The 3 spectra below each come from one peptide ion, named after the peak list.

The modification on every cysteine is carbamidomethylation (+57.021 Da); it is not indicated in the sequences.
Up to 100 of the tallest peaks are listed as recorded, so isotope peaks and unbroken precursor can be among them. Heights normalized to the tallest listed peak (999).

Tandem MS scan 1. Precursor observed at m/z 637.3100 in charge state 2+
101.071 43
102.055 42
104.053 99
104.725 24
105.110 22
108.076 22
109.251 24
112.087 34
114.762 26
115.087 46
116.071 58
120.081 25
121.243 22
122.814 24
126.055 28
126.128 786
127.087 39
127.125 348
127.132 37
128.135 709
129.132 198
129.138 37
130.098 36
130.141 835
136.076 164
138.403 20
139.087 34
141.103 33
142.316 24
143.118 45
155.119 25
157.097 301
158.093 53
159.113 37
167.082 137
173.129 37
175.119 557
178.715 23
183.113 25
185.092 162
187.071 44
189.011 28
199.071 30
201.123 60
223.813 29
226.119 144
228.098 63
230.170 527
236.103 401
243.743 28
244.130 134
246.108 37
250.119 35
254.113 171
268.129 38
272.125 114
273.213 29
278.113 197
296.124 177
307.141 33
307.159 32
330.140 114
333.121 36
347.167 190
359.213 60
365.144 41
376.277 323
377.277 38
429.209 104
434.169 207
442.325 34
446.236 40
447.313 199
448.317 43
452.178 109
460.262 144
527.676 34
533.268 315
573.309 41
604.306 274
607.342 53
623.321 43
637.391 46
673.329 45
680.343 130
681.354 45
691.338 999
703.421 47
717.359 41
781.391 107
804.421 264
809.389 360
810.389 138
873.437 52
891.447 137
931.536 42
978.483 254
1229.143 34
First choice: [Gln->pyro-Glu]-QSPSSLSASVGDR
Probability: 0.90
Precursor error: +8.5 ppm
What each peak is: imm Q at 101.071, imm R-NH3 at 112.087, y1-NH3 at 158.093, y1 at 175.119, b2 at 199.071, internal SVG-H2O at 226.119, internal SAS-H2O at 228.098, internal SVG at 244.130, internal SAS at 246.108, internal SPS-H2O at 254.113, a3 at 268.129, internal SPS at 272.125, b3-H2O at 278.113, b3 at 296.124, y3-NH3 at 330.140, y3 at 347.167, b4-H2O at 365.144, y4-NH3 at 429.209, y4 at 446.236, b5-H2O at 452.178, y5 at 533.268, y6 at 604.306, y7-H2O at 673.329, y7 at 691.338, y8 at 804.421, y9-H2O at 873.437, y9 at 891.447, y10 at 978.483

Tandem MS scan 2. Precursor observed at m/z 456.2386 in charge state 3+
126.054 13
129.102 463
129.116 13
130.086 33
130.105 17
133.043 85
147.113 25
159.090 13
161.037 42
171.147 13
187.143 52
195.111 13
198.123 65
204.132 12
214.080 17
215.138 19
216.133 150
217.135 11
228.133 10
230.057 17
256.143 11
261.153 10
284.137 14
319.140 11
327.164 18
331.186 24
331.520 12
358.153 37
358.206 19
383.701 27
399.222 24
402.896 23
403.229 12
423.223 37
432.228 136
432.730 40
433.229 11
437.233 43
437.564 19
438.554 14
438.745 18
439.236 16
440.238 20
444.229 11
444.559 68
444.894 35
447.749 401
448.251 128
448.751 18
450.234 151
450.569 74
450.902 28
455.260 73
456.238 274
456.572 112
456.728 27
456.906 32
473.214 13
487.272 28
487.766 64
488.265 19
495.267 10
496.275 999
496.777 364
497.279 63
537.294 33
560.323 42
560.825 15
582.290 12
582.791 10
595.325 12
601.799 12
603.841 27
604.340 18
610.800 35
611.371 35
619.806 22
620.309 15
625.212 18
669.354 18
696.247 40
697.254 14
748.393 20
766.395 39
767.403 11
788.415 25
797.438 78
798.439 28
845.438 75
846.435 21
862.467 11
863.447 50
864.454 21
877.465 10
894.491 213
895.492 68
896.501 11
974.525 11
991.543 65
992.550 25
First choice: CSKPPWRPPGGK
Probability: 0.99
Precursor error: -2.6 ppm
Taxon: Homo sapiens
What each peak is: y1-H2O at 129.102, y1-NH3 at 130.086, y1-H2O iso1 at 130.105, a1 at 133.043, y1 at 147.113, imm W at 159.090, internal PP at 195.111, internal SK-H2O at 198.123, y2 at 204.132, internal SK at 216.133, internal SK iso1 at 217.135, y5 2+ at 228.133, b2-H2O at 230.057, internal PW-CO at 256.143, y3 at 261.153, internal PW at 284.137, y9 3+ at 331.186, y9 3+ iso1 at 331.520, b3-H2O at 358.153, y4 at 358.206, y7 2+ at 399.222, y11 3+ at 402.896, y11 3+ iso1 at 403.229, y8-NH3 2+ at 439.236, internal PWR at 440.238, y8 2+ at 447.749, y8 2+ iso1 at 448.251, y8 2+ iso2 at 448.751, precursor-H2O 3+ at 450.234, precursor-H2O 3+ iso1 at 450.569, precursor-H2O 3+ iso2 at 450.902, precursor 3+ at 456.238, precursor 3+ iso1 at 456.572, precursor 3+ iso2 at 456.906, b4 at 473.214, y9-NH3 2+ at 487.766, y9-NH3 2+ iso1 at 488.265, y9 2+ at 496.275, y9 2+ iso1 at 496.777, y9 2+ iso2 at 497.279, internal PPWR at 537.294, y10 2+ at 560.323, y10 2+ iso1 at 560.825, b10 2+ at 582.290, b10 2+ iso1 at 582.791, y11-NH3 2+ at 595.325, b11-H2O 2+ at 601.799, y11 2+ at 603.841, y11 2+ iso1 at 604.340, b11 2+ at 610.800, y7 at 797.438, y7 iso1 at 798.439, y8-NH3 at 877.465, y8 at 894.491, y8 iso1 at 895.492, y8 iso2 at 896.501, y9-NH3 at 974.525, y9 at 991.543, y9 iso1 at 992.550

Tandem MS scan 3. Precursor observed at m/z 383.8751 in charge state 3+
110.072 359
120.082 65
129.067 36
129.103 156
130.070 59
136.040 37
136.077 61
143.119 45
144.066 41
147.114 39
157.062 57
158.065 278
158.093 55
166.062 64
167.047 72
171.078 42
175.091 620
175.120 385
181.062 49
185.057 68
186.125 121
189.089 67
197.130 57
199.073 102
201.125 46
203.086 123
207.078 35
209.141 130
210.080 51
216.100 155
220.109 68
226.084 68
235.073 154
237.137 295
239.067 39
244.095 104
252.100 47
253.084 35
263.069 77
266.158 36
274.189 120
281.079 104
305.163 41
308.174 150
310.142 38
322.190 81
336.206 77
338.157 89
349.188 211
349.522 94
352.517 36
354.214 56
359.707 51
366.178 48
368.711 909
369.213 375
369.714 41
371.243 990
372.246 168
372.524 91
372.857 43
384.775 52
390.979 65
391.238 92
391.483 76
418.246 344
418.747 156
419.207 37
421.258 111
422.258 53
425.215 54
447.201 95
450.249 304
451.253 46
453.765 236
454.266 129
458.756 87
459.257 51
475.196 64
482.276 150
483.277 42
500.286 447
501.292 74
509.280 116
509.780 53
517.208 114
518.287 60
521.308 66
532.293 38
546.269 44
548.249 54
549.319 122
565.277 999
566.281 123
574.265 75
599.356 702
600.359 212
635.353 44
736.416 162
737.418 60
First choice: NEAVHVEPVR
Probability: 0.99
Precursor error: +8.4 ppm
Taxon: Homo sapiens
What each peak is: imm H at 110.072, y1-NH3 at 158.093, y1 at 175.120, y3 2+ at 186.125, internal PV at 197.130, internal VH-CO at 209.141, a2 at 216.100, b2-H2O at 226.084, internal VH at 237.137, b2 at 244.095, y2 at 274.189, internal AVH at 308.174, internal VHV at 336.206, y3-NH3 at 354.214, y6-H2O 2+ at 359.707, internal HVE at 366.178, y6 2+ at 368.711, y6 2+ iso1 at 369.213, y6 2+ iso2 at 369.714, y3 at 371.243, y3 iso1 at 372.246, y7 2+ at 418.246, y7 2+ iso1 at 418.747, y8 2+ at 453.765, y8 2+ iso1 at 454.266, y4-H2O at 482.276, y4-H2O iso1 at 483.277, y4 at 500.286, y4 iso1 at 501.292, y9-H2O 2+ at 509.280, y9-H2O 2+ iso1 at 509.780, y9 2+ at 518.287, y5 at 599.356, y5 iso1 at 600.359, y6 at 736.416, y6 iso1 at 737.418

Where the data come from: Sample source (organism): Homo sapiens. Ion dissociation was performed by HCD.